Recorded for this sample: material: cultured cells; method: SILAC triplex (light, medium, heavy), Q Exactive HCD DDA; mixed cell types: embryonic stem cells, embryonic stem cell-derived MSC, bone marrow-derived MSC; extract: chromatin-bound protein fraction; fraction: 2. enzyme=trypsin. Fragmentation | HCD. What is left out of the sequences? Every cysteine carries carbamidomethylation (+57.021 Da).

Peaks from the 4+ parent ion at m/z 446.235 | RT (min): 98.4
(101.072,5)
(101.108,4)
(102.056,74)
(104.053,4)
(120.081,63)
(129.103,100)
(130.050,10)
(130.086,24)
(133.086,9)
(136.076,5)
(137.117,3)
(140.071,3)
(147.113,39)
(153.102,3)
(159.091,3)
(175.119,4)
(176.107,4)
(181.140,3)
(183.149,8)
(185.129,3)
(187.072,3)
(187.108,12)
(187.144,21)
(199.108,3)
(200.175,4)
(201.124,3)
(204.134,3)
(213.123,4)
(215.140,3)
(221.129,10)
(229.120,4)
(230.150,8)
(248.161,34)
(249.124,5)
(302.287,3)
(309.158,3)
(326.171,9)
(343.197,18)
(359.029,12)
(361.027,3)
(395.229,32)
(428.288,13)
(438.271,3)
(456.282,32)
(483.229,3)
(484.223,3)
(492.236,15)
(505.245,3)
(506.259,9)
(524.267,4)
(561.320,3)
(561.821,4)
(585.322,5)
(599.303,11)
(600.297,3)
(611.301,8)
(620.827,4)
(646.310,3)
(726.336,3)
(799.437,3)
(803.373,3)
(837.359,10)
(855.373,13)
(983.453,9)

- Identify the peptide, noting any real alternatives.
  1. KVDLETLKEDSEFTK - near certain, 99%

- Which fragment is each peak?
  147.113 [y1]; 248.161 [y2]; 395.229 [y3]; 524.267 [y4]; 611.301 [y5]; 726.336 [y6]; 855.373 [y7]; 983.453 [y8]; 492.236 [y8(2+)]; 599.303 [y10(2+)]; 343.197 [b3]; 456.282 [b4]; 585.322 [b5]; 129.103 [y1-H2O]; 130.086 [y1-NH3]; 230.150 [y2-H2O]; 506.259 [y4-H2O]; 837.359 [y7-H2O]; 483.229 [y8-H2O(2+)]; 326.171 [b3-NH3]; 438.271 [b4-H2O]; 620.827 [b11-H2O(2+)]; 101.108 [a1]; 200.175 [a2]; 428.288 [a4]; 187.144 [internal-TL-CO]; 201.124 [internal-DL-CO]; 215.140 [internal-TL]; 221.129 [internal-FT-CO]; 229.120 [internal-DL]; 249.124 [internal-FT]; 102.056 [Imm-E]; 120.081 [Imm-F]

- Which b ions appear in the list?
  b3, b4 and b5.

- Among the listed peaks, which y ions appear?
  y1, y2, y3, y4, y5, y6, y7, y8 and y10.

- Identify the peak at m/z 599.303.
  The peak at m/z 599.303 comes from y10(2+), that is, the last 10 residues (TLKEDSEFTK), charge 2+.